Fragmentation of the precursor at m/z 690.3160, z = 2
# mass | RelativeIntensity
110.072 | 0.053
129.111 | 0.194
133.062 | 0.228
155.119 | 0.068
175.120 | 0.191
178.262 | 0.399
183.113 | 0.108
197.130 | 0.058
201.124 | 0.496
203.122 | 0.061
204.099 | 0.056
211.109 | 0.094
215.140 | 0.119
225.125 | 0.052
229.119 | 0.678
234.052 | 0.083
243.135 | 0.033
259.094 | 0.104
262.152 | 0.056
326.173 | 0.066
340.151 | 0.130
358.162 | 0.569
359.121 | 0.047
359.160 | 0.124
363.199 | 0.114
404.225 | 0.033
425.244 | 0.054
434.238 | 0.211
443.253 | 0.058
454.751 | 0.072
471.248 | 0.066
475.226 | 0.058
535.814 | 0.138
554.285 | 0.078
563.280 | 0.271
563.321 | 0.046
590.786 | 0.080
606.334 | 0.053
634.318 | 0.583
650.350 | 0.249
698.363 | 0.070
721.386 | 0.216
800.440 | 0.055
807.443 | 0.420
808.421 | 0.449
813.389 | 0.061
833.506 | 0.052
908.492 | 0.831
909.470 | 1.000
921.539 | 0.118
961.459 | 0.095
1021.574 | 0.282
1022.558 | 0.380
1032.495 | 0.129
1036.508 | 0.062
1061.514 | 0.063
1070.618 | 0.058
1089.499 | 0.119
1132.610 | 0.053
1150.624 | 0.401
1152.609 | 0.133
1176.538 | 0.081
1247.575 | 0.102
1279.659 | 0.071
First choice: GNEQLRDFESAN (0.90)
Theoretical neutral mass: 1378.6113 Da; Intensity explained: 7%; Protein match: sn-glycerol-3-phosphate-binding periplasmic protein UgpB (ugpBc, Q2K1C6); Position in protein: 429-440; Protein's organism: Rhizobium etli; Residues the ladder does not order: G1-R6, F8-E9
Fragment annotation: y1 133.062, y2 204.099, b6 698.363, b7 813.389, b9 1089.499, b10 1176.538, b11 1247.575, y9-18 1061.514

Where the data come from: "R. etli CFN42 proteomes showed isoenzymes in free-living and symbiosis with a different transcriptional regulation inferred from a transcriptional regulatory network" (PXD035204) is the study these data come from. The sample derives from Rhizobium etli CFN 42. Comparative proteomics of Rhizobium etli CFN42 grown free-living for 6 h in ammonium-succinate minimal medium versus bacteroids isolated from Phaseolus vulgaris nodules at 18 days post-inoculation. Protein profiles were used to identify condition-specific isoenzymes and to infer transcriptional regulatory networks for each state. Sample details: strain: CFN42; material: bacteroids from root nodules; setting: symbiosis with Phaseolus vulgaris; time: 18 days post-inoculation. Peptides were generated by digestion with trypsin. Instrument = LTQ; fragmentation = HCD.